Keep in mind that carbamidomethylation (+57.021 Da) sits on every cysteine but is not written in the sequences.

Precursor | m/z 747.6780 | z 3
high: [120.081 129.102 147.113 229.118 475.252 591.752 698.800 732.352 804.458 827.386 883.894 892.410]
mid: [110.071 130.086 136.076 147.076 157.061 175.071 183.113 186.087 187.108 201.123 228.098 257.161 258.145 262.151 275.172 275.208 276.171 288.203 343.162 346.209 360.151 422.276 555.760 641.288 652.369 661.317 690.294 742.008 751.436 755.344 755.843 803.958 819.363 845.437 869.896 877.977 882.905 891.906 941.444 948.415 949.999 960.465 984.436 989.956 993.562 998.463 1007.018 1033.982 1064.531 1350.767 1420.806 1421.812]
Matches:
1. SSANVEVLTQDVDIAADEAQK and a calcium ion in place of two protons (+37.947 Da), position not fixed by the fragments 0.90
Peak annotations:
- 129.102: y1-H2O
- 130.086: y1-NH3
- 147.076: a2
- 147.113: y1
- 157.061: b2-H2O
- 175.071: b2
- 228.098: b3-H2O
- 257.161: y2-H2O
- 258.145: y2-NH3
- 275.172: y2
- 343.162: NVE internal
- 346.209: y3
- 360.151: b4
- 475.252: y4
- 661.317: y6
- 732.352: y7
- 742.008: prec-NH3 3+
- 827.386: y15 2+
- 845.437: y8
- 882.905: y16-H2O 2+
- 891.906: y16 2+
- 892.410: y16 2+ isotope
- 941.444: y17 2+
- 960.465: y9
- 989.956: y18-NH3 2+
- 998.463: y18 2+
- 1033.982: y19 2+

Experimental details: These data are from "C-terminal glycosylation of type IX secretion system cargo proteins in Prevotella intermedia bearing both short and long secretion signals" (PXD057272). The sample analysed here came from Prevotella intermedia ATCC 25611 = DSM 20706. Sample conditions: strain: ATCC 25611; medium: brain-heart infusion and tryptic soy broth with hemin, vitamin K and cysteine; time: 24 h growth. The sample was digested using trypsin. Source instrument: Orbitrap Fusion Lumos.